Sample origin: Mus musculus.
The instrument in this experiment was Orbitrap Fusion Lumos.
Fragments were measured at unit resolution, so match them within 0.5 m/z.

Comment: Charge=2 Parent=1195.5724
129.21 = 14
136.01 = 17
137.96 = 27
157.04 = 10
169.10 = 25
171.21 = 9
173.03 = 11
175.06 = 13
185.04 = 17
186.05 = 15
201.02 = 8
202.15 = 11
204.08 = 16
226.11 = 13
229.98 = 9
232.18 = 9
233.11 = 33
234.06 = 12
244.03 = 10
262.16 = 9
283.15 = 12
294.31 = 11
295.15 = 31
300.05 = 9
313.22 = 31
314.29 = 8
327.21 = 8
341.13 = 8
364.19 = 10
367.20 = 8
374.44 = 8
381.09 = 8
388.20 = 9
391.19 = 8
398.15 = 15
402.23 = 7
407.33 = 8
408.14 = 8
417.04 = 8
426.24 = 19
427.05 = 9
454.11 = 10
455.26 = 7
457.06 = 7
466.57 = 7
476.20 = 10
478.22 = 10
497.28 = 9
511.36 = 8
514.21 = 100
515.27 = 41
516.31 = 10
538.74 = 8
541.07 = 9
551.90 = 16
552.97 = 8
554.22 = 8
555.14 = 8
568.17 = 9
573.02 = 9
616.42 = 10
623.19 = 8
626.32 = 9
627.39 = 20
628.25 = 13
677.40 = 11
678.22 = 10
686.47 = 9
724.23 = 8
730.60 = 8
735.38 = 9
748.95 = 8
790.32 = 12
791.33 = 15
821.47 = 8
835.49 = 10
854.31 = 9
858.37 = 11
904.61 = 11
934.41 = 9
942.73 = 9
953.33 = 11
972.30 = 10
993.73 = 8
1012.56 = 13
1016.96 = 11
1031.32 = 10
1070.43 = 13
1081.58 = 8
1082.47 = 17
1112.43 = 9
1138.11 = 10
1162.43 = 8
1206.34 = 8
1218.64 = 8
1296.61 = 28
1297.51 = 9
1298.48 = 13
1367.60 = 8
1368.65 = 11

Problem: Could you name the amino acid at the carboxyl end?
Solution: That is arginine (R).

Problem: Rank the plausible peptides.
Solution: M(ox)IPSQISYSASQGAYYIPGQGR
Confidence: 99%

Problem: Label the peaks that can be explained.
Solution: Imm-Y at 136.01 | y1-H2O at 157.04 | y1 at 175.06 | y2 at 232.18 | a2 at 233.11 | b3-NH3 at 341.13 | y5-NH3 at 497.28 | y5 at 514.21 | y5+i at 515.27 | y6 at 627.39 | b6 at 686.47 | y7 at 790.32 | y8 at 953.33 | y19^2 at 1016.96 | y10 at 1081.58 | y12 at 1296.61 | y12+i at 1297.51 | y13 at 1367.60

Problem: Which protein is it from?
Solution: Eukaryotic translation initiation factor 4 gamma 1 (Eif4g1, Q6NZJ6), residues 96 to 117.